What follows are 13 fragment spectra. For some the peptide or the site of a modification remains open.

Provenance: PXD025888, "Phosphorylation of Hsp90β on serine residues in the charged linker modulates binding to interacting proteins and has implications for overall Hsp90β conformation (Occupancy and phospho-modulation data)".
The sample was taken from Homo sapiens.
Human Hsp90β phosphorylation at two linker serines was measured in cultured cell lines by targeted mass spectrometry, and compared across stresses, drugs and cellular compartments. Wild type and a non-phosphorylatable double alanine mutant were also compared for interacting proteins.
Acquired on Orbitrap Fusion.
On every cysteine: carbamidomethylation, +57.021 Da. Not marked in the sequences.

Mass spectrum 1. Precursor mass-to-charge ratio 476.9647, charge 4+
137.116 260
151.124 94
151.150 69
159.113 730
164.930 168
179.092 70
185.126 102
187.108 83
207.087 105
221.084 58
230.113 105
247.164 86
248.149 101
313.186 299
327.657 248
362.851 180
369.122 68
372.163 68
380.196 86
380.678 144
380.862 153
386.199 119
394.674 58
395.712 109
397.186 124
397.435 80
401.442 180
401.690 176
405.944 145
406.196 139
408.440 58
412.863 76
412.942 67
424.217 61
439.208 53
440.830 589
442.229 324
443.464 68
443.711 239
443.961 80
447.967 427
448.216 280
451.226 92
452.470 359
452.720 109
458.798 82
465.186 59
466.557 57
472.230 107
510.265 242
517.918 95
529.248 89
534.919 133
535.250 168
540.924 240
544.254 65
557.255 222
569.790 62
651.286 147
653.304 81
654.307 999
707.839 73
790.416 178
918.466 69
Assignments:
185.126 y1 +R[Label:13C(6)15N(4)]
313.186 y2 +Q
442.229 y3 +E
557.255 y4 +D
654.307 y5 +P
327.657 y5++
790.416 y6 +K[Label:13C(6)15N(2)]
395.712 y6++
510.265 y8++ +TQ
386.199 y9+++ +H
424.217 y10+++ +N
707.839 y12++ +GS
472.230 y12+++
517.918 y13+++ +H
187.108 b2 +SV
451.226 y7-NH3++
569.790 y9-H2O++
651.286 b7-H3PO4
394.674 b8-H3PO4++
159.113 a2
452.470 precursor-H3PO4++++
230.113 internal TQ
452.720 precursor-H3PO4++++ 13C
Match: SVS[Phospho]HGSNHTQK[Label:13C(6)15N(2)]PDEQR[Label:13C(6)15N(4)], low, 50%; or S[Phospho]VSHGSNHTQK[Label:13C(6)15N(2)]PDEQR[Label:13C(6)15N(4)], very low, 30%; or SVSHGS[Phospho]NHTQK[Label:13C(6)15N(2)]PDEQR[Label:13C(6)15N(4)], very low, 20%
Protein: Protein PRRC2C (PRRC2C, Q9Y520)
Protein positions: 924-939

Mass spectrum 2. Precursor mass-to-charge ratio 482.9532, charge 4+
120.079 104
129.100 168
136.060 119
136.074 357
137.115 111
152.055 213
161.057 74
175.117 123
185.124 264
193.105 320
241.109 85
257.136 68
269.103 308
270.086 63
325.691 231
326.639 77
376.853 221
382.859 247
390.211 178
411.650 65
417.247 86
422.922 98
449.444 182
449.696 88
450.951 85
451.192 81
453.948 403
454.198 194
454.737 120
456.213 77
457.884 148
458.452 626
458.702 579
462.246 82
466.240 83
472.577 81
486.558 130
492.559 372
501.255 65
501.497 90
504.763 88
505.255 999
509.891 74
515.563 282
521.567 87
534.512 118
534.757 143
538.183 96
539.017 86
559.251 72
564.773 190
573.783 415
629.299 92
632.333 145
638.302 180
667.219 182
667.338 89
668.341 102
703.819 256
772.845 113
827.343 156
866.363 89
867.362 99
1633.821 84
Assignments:
185.124 y1 +R[Label:13C(6)15N(4)]
325.691 y5++
390.211 y6++ +E
454.737 y7++ +E
505.255 y8++ +T
573.783 y9++ +H
382.859 y9+++
638.302 y10++ +E
703.819 y11++ +M
269.103 b2 +HM
564.773 y9-H2O++
629.299 y10-H2O++
411.650 b7-H3PO4++
241.109 a2
458.452 precursor-H3PO4++++
458.702 precursor-H3PO4++++ 13C
Match: HMS[Phospho]SMEHTEEGLR[Label:13C(6)15N(4)]ER[Label:13C(6)15N(4)], medium, 65%; or HMSS[Phospho]MEHTEEGLR[Label:13C(6)15N(4)]ER[Label:13C(6)15N(4)], very low, 35%
Protein: BCAS3 microtubule associated cell migration factor (BCAS3, Q9H6U6)
Protein positions: 847-861

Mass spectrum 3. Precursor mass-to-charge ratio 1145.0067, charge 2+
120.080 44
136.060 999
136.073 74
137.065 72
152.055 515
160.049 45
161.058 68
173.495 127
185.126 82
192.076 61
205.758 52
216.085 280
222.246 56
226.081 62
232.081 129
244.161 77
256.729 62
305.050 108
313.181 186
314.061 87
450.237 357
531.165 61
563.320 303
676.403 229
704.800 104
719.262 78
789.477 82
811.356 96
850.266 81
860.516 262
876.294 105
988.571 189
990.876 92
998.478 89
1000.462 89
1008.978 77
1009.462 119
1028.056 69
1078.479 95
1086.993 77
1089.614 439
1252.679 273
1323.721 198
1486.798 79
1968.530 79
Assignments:
185.126 y1 +R[Label:13C(6)15N(4)]
313.181 y2 +Q
450.237 y3 +H
563.320 y4 +L
676.403 y5 +L
789.477 y6 +L
860.516 y7 +A
988.571 y8 +Q
1089.614 y9 +T
1252.679 y10 +Y
1323.721 y11 +A
1486.798 y12 +Y
1008.978 y18-H3PO4++
136.073 Imm-Y
Match: SSSS[Phospho]GSDDYAYTQALLLHQR[Label:13C(6)15N(4)], very low, 30%; or SSS[Phospho]SGSDDYAYTQALLLHQR[Label:13C(6)15N(4)], very low, 25%; or SSSSGS[Phospho]DDYAYTQALLLHQR[Label:13C(6)15N(4)], very low, 25%; or SS[Phospho]SSGSDDYAYTQALLLHQR[Label:13C(6)15N(4)], very low, 10%
Protein: TGF-beta-activated kinase 1 and MAP3K7-binding protein 3 (TAB3, Q8N5C8)
Protein positions: 504-523

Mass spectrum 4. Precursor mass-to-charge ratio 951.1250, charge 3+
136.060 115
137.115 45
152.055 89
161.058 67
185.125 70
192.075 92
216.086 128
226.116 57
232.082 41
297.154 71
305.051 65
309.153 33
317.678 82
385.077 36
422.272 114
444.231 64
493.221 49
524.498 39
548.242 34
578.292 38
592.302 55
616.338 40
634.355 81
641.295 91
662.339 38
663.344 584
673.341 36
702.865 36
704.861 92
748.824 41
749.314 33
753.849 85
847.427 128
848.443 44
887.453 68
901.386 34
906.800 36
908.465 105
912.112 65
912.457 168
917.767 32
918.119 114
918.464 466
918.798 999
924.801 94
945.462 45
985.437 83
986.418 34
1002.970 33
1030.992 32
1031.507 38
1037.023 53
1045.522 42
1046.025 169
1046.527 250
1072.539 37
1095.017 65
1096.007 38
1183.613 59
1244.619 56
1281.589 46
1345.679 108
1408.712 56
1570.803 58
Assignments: -
Match: none found

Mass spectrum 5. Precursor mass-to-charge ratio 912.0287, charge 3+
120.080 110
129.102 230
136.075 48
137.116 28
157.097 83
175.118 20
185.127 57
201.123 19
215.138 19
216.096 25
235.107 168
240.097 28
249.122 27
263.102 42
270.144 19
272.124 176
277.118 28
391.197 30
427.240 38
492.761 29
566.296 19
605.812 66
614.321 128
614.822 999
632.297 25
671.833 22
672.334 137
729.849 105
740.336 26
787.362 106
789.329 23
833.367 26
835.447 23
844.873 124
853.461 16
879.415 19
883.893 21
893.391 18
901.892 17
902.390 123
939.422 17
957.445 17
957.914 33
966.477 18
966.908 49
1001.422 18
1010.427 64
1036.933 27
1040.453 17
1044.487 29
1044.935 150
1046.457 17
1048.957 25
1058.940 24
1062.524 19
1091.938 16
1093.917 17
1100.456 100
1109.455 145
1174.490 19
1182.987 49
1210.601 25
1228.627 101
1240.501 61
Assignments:
185.127 y1 +R[Label:13C(6)15N(4)]
427.240 y7++
492.761 y8++ +M
566.296 y9++ +F
1228.627 y10 +P
614.822 y10++
672.334 y11++ +D
729.849 y12++ +D
787.362 y13++ +D
844.873 y14++ +D
902.390 y15++ +D
966.908 y16++ +E
1010.427 y17++ +S
1093.917 y18++ +S[Phospho]
157.097 b2 +GV
272.124 b3 +D
605.812 y10-H2O++
893.391 y15-H2O++
1001.422 y17-H2O++
1044.935 y18-H3PO4++
1109.455 y19-H3PO4++
1182.987 y20-H3PO4++
1240.501 y21-H3PO4++
129.102 a2
201.123 internal SL
216.096 internal NT
235.107 internal DF-CO
249.122 internal FE-CO
263.102 internal DF
277.118 internal FE
120.080 Imm-F
Match: GVDFES[Phospho]SEDDDDDPFMNTSSLR[Label:13C(6)15N(4)]R[Label:13C(6)15N(4)], low, 60%; or GVDFESS[Phospho]EDDDDDPFMNTSSLR[Label:13C(6)15N(4)]R[Label:13C(6)15N(4)], very low, 35%
Protein: Double-strand break repair protein MRE11 (MRE11, P49959)
Protein positions: 683-705

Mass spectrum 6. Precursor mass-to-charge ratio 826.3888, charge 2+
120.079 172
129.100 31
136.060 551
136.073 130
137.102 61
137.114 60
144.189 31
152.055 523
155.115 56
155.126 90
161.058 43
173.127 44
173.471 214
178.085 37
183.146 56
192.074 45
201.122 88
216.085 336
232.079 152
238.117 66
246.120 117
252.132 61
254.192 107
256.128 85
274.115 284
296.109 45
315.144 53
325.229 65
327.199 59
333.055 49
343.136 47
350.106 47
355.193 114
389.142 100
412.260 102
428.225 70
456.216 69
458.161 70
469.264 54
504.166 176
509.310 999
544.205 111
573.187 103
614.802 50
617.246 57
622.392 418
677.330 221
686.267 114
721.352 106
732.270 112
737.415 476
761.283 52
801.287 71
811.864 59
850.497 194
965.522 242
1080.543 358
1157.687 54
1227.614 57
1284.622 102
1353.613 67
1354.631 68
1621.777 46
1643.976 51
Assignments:
155.126 y1 +K[Label:13C(6)15N(2)]
254.192 y2 +V
325.229 y3 +A
412.260 y4 +S
509.310 y5 +P
622.392 y6 +L
737.415 y7 +D
850.497 y8 +I
965.522 y9 +D
1080.543 y10 +D
1227.614 y11 +F
1284.622 y12 +G
201.122 b2 +LS
137.114 y1-H2O
677.330 y13-H3PO4++
350.106 b3-H2O
173.127 a2
238.117 internal PSA-H2O
256.128 internal PSA
355.193 internal PSAV
120.079 Imm-F
Match: LSS[Phospho]GFDDIDLPSAVK[Label:13C(6)15N(2)], fairly high, 95%
Modifications: phosphorylation on S3 and a heavy SILAC label on K15
Share of listed intensity explained: 47%
Protein: Plakophilin-3 (PKP3, Q9Y446)
Protein positions: 312-326

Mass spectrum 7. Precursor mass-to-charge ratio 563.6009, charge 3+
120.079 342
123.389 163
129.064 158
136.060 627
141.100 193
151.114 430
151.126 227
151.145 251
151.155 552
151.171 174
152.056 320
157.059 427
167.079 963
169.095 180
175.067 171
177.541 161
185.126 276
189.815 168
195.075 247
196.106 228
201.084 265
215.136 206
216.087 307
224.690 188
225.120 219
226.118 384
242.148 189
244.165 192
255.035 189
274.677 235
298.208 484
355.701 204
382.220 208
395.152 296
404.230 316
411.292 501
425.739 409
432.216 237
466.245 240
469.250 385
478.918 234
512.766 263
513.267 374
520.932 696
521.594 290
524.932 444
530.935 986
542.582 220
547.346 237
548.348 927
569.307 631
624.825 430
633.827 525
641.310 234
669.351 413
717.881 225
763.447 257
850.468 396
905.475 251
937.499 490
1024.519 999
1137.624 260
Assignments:
185.126 y1 +R[Label:13C(6)15N(4)]
298.208 y2 +L
411.292 y3 +L
548.348 y4 +H
274.677 y4++
763.447 y6 +SQ
382.220 y6++
850.468 y7 +S
425.739 y7++
937.499 y8 +S
469.250 y8++
1024.519 y9 +S
512.766 y9++
1137.624 y10 +L
569.307 y10++
633.827 y11++ +E
669.351 y12++ +A
717.881 y13++ +P
478.918 y13+++
255.035 b2 +SS[Phospho]
624.825 y11-H2O++
157.059 b2-H3PO4
530.935 precursor-H3PO4+++
141.100 internal PA-CO
169.095 internal PA
175.067 internal SS
201.084 internal AE
Match: SS[Phospho]PAELSSSSQHLLR[Label:13C(6)15N(4)], medium, 70%; or S[Phospho]SPAELSSSSQHLLR[Label:13C(6)15N(4)], very low, 30%
Protein: GRB2-associated-binding protein 2 (GAB2, Q9UQC2)
Protein positions: 140-154

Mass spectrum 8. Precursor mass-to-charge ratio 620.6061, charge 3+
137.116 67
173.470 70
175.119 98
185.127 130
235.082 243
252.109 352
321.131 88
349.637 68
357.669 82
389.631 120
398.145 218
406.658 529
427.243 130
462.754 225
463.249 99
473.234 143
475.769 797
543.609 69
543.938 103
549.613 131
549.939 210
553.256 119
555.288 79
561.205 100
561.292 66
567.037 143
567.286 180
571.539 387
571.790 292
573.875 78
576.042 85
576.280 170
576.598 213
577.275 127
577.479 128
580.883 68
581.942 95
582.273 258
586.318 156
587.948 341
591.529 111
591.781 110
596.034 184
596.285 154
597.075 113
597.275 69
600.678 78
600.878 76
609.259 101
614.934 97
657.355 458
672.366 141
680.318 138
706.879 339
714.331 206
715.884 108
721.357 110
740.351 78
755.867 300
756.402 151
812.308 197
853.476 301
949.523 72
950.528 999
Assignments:
185.127 y1 +R[Label:13C(6)15N(4)]
473.234 y4 +NSS
586.318 y5 +L
657.355 y6 +A
853.476 y8 +PV
427.243 y8++
950.528 y9 +P
475.769 y9++
721.357 y13++
252.109 b2 +NH
672.366 y13-H3PO4++
755.867 y14-H3PO4++
235.082 b2-NH3
321.131 b3-H3PO4
812.308 b7-H3PO4
406.658 b7-H3PO4++
587.948 precursor-H3PO4+++
614.934 precursor-NH3+++
Match: NHS[Phospho]GS[Phospho]R[Label:13C(6)15N(4)]TPPVALNSSR[Label:13C(6)15N(4)], low, 55%; or NHS[Phospho]GSR[Label:13C(6)15N(4)]T[Phospho]PPVALNSSR[Label:13C(6)15N(4)], low, 45%
Protein: Serine/arginine repetitive matrix protein 2 (SRRM2, Q9UQ35)
Protein positions: 2098-2113

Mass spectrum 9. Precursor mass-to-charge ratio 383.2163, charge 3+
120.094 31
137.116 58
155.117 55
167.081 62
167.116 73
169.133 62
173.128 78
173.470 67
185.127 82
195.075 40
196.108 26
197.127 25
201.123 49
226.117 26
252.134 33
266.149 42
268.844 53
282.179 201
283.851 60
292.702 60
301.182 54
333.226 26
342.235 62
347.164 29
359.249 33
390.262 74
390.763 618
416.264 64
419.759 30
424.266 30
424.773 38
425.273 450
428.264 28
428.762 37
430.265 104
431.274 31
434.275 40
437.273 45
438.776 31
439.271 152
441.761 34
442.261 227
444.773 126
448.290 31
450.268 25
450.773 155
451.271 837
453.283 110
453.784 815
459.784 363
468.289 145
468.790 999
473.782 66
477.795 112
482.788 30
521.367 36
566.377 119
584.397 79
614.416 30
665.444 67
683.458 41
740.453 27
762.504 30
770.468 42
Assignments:
185.127 y1 +R[Label:13C(6)15N(4)]
282.179 y2 +P
448.290 y3 +R[Label:13C(6)15N(4)]
584.397 y4 +K[Label:13C(6)15N(2)]
292.702 y4++
683.458 y5 +V
342.235 y5++
390.763 y6++ +P
201.123 b2 +LS
167.116 y1-H2O
425.273 y7-H3PO4++
468.790 y8-H3PO4++
173.128 a2
Match: LSS[Phospho]PVK[Label:13C(6)15N(2)]R[Label:13C(6)15N(4)]PR[Label:13C(6)15N(4)], fairly high, 95%
Modifications: phosphorylation on S3, a heavy SILAC label on K6, a heavy SILAC label on R7 and a heavy SILAC label on R9
Share of listed intensity explained: 37%
Protein: DNA (cytosine-5)-methyltransferase 1 (DNMT1, P26358)
Protein positions: 952-960

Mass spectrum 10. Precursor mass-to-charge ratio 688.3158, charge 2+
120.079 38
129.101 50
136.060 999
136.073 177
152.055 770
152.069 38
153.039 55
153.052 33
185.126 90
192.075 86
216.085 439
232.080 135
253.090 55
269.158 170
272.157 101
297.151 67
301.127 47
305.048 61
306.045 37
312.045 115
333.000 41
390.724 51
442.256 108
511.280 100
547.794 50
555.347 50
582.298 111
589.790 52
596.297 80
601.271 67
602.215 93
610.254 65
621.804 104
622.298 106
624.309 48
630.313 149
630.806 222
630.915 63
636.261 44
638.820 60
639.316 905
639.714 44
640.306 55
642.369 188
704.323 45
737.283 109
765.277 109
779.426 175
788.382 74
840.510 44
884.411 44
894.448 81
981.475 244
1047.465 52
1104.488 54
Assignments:
185.126 y1 +R[Label:13C(6)15N(4)]
272.157 y2 +S
442.256 y4 +GI
555.347 y5 +L
642.369 y6 +S
779.426 y7 +H
894.448 y8 +D
981.475 y9 +S
547.794 y10++ +L
1104.488 b10
582.298 y11-H3PO4++
622.298 y11-H2O++
297.151 b3-H3PO4
636.261 b6-H3PO4
639.316 precursor-H3PO4++
Match: NS[Phospho]LSDHSLGISR[Label:13C(6)15N(4)], high, 98%
Modifications: phosphorylation on S2 and a heavy SILAC label on R12
Share of listed intensity explained: 32%
Protein: DNA-binding protein inhibitor ID-2 (ID2, Q02363)
Protein positions: 13-24

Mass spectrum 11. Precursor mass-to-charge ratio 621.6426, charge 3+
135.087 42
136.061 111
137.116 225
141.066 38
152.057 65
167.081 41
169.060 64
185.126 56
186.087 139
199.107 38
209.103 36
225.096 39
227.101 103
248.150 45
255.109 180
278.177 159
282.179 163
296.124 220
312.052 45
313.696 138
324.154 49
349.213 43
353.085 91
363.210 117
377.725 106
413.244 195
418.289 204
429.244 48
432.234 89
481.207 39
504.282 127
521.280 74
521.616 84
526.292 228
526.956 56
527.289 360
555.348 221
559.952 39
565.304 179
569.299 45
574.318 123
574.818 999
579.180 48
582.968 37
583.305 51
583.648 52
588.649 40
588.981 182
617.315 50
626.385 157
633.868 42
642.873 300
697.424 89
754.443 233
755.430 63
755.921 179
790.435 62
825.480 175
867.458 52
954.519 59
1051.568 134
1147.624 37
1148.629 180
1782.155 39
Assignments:
185.126 y1 +R[Label:13C(6)15N(4)]
282.179 y2 +P
418.289 y3 +K[Label:13C(6)15N(2)]
555.348 y4 +H
278.177 y4++
626.385 y5 +A
313.696 y5++
697.424 y6 +A
349.213 y6++
754.443 y7 +G
377.725 y7++
825.480 y8 +A
413.244 y8++
954.519 y9 +E
1051.568 y10 +P
526.292 y10++
1148.629 y11 +P
574.818 y11++
642.873 y12++ +K[Label:13C(6)15N(2)]
755.921 y14++ +PE
504.282 y14+++
559.952 y15+++ +S[Phospho]
186.087 b2 +AN
353.085 b3 +S[Phospho]
579.180 b5 +PE
633.868 y12-H2O++
790.435 y15-H3PO4++
169.060 b2-NH3
255.109 b3-H3PO4
481.207 b5-H3PO4
617.315 b6-H3PO4
588.981 precursor-H3PO4+++
199.107 internal PE-CO
209.103 internal AH
227.101 internal PE
324.154 internal PPE
363.210 internal PEK[Label:13C(6)15N(2)]
Match: ANS[Phospho]PEK[Label:13C(6)15N(2)]PPEAGAAHK[Label:13C(6)15N(2)]PR[Label:13C(6)15N(4)], high, 99%
Modifications: phosphorylation on S3, a heavy SILAC label on K6, a heavy SILAC label on K15 and a heavy SILAC label on R17
Share of listed intensity explained: 70%
Protein: Leucine-rich repeat and WD repeat-containing protein 1 (LRWD1, Q9UFC0)
Protein positions: 210-226

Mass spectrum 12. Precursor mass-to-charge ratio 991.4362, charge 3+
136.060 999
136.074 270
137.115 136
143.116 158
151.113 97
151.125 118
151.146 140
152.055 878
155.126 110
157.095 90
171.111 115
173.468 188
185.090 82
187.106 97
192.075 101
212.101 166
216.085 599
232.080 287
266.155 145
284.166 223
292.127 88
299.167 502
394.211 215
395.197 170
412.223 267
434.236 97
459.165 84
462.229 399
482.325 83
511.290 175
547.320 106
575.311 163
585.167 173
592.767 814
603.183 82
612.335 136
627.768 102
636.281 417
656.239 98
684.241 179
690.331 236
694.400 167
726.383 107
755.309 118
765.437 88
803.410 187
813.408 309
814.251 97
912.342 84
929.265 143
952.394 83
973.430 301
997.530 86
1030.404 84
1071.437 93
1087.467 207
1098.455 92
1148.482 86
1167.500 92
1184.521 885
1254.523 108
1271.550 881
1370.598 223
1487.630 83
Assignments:
155.126 y1 +K[Label:13C(6)15N(2)]
284.166 y2 +E
412.223 y3 +Q
511.290 y4 +V
612.335 y5 +T
726.383 y6 +N
813.408 y7 +S
973.430 y8 +C
1087.467 y9 +N
1184.521 y10 +P
592.767 y10++
1271.550 y11 +S
636.281 y11++
171.111 b2 +GI
299.167 b3 +Q
462.229 b4 +Y
575.311 b5 +I
690.331 b6 +D
803.410 b7 +L
137.115 y1-H2O
266.155 y2-H2O
394.211 y3-H2O
395.197 y3-NH3
1167.500 y10-NH3
1254.523 y11-NH3
627.768 y11-NH3++
952.394 b8-H2O
143.116 a2
434.236 a4
547.320 a5
157.095 internal SP-CO
185.090 internal SP
187.106 internal VS
212.101 internal PN
292.127 internal QY
459.165 internal SPNC
136.074 Imm-Y
Match: GIQYIDLS[Phospho]SDSEDVVSPNCSNTVQEK[Label:13C(6)15N(2)], very low, 35%; or GIQYIDLSSDS[Phospho]EDVVSPNCSNTVQEK[Label:13C(6)15N(2)], very low, 30%; or GIQYIDLSS[Phospho]DSEDVVSPNCSNTVQEK[Label:13C(6)15N(2)], very low, 30%
Protein: SWI/SNF-related matrix-associated actin-dependent regulator of chromatin subfamily A containing DEAD/H box 1 (SMARCAD1, Q9H4L7)
Protein positions: 88-113

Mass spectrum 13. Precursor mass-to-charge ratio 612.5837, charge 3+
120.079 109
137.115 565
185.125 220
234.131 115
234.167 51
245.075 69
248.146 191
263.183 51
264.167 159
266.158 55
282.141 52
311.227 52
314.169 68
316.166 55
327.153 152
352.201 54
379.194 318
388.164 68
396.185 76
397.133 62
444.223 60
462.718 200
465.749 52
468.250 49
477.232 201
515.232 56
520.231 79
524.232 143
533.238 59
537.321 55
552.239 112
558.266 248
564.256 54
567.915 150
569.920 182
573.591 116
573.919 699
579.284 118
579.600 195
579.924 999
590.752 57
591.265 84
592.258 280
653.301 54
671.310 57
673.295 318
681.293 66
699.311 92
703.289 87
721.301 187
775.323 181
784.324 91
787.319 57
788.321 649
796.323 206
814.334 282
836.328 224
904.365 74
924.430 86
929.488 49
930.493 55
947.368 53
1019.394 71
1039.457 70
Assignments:
185.125 y1 +R[Label:13C(6)15N(4)]
316.166 y2 +M
444.223 y3 +Q
558.266 y4 +N
673.295 y5 +D
788.321 y6 +D
924.430 y7 +K[Label:13C(6)15N(2)]
462.718 y7++
1039.457 y8 +D
520.231 y8++
282.141 b2 +R[Label:13C(6)15N(4)]D
396.185 b3 +N
552.239 b5-H3PO4
699.311 b6-H3PO4
814.334 b7-H3PO4
533.238 b9-H3PO4++
590.752 b10-H3PO4++
579.924 precursor-H3PO4+++
120.079 Imm-F
Match: R[Label:13C(6)15N(4)]DNS[Phospho]SFDK[Label:13C(6)15N(2)]DDNQMR[Label:13C(6)15N(4)], low, 60%; or R[Label:13C(6)15N(4)]DNSS[Phospho]FDK[Label:13C(6)15N(2)]DDNQMR[Label:13C(6)15N(4)], very low, 35%
Protein: R3H domain-containing protein 1 (R3HDM1, Q15032)
Protein positions: 258-271